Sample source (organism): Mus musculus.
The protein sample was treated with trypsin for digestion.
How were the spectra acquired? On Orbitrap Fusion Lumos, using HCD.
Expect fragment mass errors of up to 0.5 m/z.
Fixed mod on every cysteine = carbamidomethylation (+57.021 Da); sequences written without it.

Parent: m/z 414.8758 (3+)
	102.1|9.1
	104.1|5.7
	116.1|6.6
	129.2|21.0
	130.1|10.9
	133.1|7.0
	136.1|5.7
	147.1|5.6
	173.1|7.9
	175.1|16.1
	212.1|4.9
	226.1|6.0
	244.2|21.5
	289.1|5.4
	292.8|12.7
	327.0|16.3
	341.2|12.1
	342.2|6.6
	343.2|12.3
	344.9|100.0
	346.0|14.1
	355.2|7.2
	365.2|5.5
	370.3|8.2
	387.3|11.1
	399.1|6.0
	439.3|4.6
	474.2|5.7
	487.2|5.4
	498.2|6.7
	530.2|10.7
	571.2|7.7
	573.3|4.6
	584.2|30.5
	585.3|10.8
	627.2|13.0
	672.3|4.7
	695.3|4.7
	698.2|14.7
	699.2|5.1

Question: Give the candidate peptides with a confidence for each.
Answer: KIGACEPNEPK
Estimated probability: 0.99

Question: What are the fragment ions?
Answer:
ion	m/z
y1-H2O	129.2
y1	147.1
y2-H2O	226.1
y2	244.2
y5 2+	292.8
y3-H2O	355.2
b4	370.3
y4	487.2
b5	530.2
y5	584.2
y5 isotope	585.3
y6-H2O	695.3

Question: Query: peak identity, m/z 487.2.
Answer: It is y4 at m/z 487.2: the last 4 residues (NEPK), charge 1+.

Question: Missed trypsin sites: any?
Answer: Yes: after K1 (1 in all).

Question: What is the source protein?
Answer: ATP-dependent RNA helicase DHX29 (Dhx29, Q6PGC1), residues 1054 to 1064.

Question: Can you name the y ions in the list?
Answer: y1, y2, y4 and y5.